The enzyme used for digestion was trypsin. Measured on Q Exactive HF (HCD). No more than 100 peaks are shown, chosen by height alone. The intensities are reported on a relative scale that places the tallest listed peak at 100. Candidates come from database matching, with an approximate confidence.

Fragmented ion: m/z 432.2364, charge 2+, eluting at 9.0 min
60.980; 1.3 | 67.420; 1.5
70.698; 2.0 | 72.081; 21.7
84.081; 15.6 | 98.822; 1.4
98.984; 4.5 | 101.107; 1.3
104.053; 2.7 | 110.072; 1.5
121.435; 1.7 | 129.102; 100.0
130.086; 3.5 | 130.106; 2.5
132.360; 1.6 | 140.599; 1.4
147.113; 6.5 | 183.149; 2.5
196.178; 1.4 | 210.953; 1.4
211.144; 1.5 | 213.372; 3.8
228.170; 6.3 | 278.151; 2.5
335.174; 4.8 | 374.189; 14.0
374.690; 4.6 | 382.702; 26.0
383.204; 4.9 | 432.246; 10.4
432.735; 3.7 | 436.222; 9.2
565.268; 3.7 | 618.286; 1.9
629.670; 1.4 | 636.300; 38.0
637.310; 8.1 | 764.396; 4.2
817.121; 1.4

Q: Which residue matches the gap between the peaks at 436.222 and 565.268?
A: The match is glutamate (E): gap 129.046, residue mass 129.043.

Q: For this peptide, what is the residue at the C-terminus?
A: Lysine [K].

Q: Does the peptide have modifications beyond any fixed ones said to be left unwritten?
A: Modifications to report: none.

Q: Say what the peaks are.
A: y1 = 147.113; y2 = 278.151; y3 = 335.174; y4 = 436.222; y5 = 565.268; y6 = 636.300; y7 = 764.396; y7^2 = 382.702; b2 = 228.170; y1-H2O = 129.102; y1-NH3 = 130.086; y6-H2O = 618.286; y7-NH3^2 = 374.189; b2-NH3 = 211.144; imm V = 72.081; imm K-NH3 = 84.081; imm K = 101.107; imm M = 104.053; y1-H2O 13C = 130.106; y7-NH3^2 13C = 374.690; y7^2 13C = 383.204

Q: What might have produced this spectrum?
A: VKAETGMK - near certain, 99%

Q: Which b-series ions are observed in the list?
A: b2.

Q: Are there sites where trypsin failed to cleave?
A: The peptide has 1, after K2.